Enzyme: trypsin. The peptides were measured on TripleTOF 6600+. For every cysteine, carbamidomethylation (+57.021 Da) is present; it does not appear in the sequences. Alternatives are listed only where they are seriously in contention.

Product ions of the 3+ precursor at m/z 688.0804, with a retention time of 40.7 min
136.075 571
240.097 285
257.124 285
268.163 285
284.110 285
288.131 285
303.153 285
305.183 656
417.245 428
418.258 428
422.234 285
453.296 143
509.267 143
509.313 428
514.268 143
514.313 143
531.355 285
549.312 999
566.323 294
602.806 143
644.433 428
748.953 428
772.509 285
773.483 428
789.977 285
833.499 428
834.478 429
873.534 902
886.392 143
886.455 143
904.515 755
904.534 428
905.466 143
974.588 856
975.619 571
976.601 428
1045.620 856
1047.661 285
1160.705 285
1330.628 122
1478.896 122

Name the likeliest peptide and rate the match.
QQPLVPIGALATTGAIILASK
Confidence: 99%

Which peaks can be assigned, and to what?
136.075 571 none
240.097 285 b2-NH3
257.124 285 b2
268.163 285 internal PIG
284.110 285 none
288.131 285 none
303.153 285 none
305.183 656 y3
417.245 428 none
418.258 428 none
422.234 285 none
453.296 143 none
509.267 143 none
509.313 428 none
514.268 143 none
514.313 143 y11-H2O++
531.355 285 y5
549.312 999 b5-NH3
566.323 294 b5
602.806 143 none
644.433 428 y6
748.953 428 y16++
772.509 285 none
773.483 428 none
789.977 285 y17-NH3++
833.499 428 b8
834.478 429 none
873.534 902 y9
886.392 143 none
886.455 143 none
904.515 755 none
904.534 428 b9
905.466 143 none
974.588 856 y10
975.619 571 none
976.601 428 none
1045.620 856 y11
1047.661 285 none
1160.705 285 none
1330.628 122 none
1478.896 122 y16-H2O

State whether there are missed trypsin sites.
Missed sites: 0.

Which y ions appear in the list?
y3, y5, y6, y9, y10, y11 and y16.